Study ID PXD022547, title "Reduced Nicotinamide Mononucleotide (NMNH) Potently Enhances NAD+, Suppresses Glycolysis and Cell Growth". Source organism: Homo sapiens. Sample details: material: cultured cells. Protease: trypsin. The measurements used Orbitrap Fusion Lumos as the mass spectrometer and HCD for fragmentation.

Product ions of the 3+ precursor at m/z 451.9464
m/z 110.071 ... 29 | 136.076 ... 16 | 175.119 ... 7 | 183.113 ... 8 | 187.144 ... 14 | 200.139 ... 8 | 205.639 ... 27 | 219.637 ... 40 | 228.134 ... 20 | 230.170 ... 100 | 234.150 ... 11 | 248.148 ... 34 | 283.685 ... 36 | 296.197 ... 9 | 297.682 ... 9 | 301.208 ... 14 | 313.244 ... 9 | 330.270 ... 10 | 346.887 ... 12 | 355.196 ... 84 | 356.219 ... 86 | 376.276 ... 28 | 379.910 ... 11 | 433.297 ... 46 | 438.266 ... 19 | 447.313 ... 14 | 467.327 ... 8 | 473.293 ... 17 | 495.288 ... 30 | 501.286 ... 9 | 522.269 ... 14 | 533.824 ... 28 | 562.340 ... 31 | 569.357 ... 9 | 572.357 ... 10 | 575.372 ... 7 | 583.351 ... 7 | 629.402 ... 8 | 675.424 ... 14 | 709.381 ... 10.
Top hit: [+229.1629]-AHGVDK[+229.1629]VVA
Conf.: very strong
Could also be: -
Modifications: a TMT 6/10/11-plex tag on the N-terminus and a TMT 6/10/11-plex tag on K6 | Formula: C55[13C]8H106N14[15N]2O16 | Theoretical neutral mass: 1352.8182 Da | Explained intensity: 45% | Cleavages seen: 6 of 8 | Precursor neutral mass: 1352.817 Da | Peptide ends: one end was not made by the enzyme
Assigned peaks: [(110.071, "imm H"), (219.637, "b2++"), (230.170, "intact tag"), (248.148, "b3++"), (297.682, "b4++"), (301.208, "b1"), (355.196, "b5++"), (438.266, "b2"), (495.288, "b3"), (533.824, "b6++"), (572.357, "VDK[+229.1629] internal"), (709.381, "b5")]